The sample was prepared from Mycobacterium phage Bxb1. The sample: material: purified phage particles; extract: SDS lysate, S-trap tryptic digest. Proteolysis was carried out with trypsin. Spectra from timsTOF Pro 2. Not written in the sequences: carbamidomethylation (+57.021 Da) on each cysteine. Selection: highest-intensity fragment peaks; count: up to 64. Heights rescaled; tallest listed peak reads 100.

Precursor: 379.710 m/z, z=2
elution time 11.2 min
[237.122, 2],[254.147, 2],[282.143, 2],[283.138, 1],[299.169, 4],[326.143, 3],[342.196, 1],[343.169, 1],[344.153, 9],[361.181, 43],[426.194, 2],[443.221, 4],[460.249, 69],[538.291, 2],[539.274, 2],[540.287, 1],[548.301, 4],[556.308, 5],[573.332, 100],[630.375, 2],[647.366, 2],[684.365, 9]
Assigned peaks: 361.181 -> y3 | 460.249 -> y4 | 573.332 -> y5 | 299.169 -> b3 | 343.169 -> y3-H2O | 344.153 -> y3-NH3 | 443.221 -> y4-NH3 | 556.308 -> y5-NH3 | 684.365 -> y6-NH3 | 342.196 -> y6-H2O 2+ | 282.143 -> b3-NH3
Assignment: GQLVGER
Confidence: high, 98%
Mods: none
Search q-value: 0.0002
Protein: Minor tail protein (25, Q9B096)
Protein positions: 49-55
Protein's organism: Mycobacterium phage
Measured neutral mass: 757.405 Da
Residues the ladder does not order: G1-Q2, G5-R7